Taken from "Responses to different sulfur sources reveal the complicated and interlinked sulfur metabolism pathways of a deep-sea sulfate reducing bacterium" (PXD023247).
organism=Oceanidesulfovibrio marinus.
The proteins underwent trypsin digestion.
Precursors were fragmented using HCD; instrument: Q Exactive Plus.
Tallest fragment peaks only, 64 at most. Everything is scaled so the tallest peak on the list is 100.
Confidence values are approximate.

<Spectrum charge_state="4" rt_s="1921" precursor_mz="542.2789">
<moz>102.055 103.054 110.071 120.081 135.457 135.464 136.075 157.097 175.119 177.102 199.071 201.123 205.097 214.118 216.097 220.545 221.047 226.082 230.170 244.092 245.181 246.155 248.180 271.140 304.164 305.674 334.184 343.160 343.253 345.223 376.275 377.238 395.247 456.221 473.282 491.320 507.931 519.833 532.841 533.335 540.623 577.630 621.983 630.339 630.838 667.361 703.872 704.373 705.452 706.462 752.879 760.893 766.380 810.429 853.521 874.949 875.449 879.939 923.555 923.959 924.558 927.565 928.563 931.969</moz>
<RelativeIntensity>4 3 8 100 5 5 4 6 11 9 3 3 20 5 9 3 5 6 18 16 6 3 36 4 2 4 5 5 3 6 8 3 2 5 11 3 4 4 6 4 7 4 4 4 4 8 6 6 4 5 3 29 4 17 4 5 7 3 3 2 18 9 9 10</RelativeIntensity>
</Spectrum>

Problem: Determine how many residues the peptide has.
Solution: The peptide is 17 residues long.

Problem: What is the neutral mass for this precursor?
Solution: 2165.086 Da; that is (m/z − 1.00728) times 4.

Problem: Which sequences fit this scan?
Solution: [TMT6plex]-FGVNEVNFSFEGHQVAR (99%)

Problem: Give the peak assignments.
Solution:
102.055,E immonium
110.071,H immonium
120.081,F immonium
175.119,y1
230.170,cleaved tag
246.155,y2
271.140,internal GVN
305.674,y5++
334.184,y6++
343.160,internal VNE
345.223,y3
377.238,b1
473.282,y4
630.339,b4-NH3
667.361,y6

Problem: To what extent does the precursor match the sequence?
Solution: We calculate m/z 542.2787, so the error is +0.4 ppm.

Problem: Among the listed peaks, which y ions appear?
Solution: y1, y2, y3, y4, y5 and y6.